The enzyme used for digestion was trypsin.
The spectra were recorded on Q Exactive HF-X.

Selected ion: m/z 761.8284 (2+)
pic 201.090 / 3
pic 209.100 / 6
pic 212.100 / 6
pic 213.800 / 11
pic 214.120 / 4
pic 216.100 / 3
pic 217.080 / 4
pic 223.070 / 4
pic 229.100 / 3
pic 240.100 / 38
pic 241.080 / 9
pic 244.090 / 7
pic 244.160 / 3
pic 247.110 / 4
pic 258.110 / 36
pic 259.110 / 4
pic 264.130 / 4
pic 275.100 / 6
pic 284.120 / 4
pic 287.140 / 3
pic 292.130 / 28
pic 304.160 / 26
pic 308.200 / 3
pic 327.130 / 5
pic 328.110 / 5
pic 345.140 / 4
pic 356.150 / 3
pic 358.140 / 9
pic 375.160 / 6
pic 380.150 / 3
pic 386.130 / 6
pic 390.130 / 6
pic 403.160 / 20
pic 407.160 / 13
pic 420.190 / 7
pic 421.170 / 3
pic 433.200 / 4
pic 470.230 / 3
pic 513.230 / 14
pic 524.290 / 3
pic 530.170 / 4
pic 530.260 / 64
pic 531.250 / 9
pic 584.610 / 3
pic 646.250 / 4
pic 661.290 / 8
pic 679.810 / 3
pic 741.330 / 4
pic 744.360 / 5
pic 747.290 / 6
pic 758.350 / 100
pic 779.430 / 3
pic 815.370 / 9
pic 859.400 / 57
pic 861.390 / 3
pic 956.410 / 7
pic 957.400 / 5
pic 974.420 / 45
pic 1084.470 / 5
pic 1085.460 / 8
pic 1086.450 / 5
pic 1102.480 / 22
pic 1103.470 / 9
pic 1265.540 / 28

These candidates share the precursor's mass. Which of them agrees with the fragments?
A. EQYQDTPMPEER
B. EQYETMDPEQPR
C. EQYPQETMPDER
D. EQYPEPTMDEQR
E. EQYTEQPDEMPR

It's A: EQYQDTPMPEER.

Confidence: confident
Ions assigned:
- internal DT, 217.080
- internal PM, 229.100
- b2-H2O, 240.100
- b2-NH3, 241.080
- internal QD, 244.090
- b2, 258.110
- y2-NH3, 287.140
- internal QY, 292.130
- y2, 304.160
- internal QDT-H2O, 327.130
- internal QDT, 345.140
- internal MPE, 358.140
- b3-H2O, 403.160
- b3, 421.170
- y3, 433.200
- y4-NH3, 513.230
- y4, 530.260
- b5-H2O, 646.250
- y5, 661.290
- y6-NH3, 741.330
- b6-H2O, 747.290
- y6, 758.350
- y7, 859.400
- y8-H2O, 956.410
- y8-NH3, 957.400
- y8, 974.420
- y9-H2O, 1084.470
- y9-NH3, 1085.460
- y9, 1102.480
- y10, 1265.540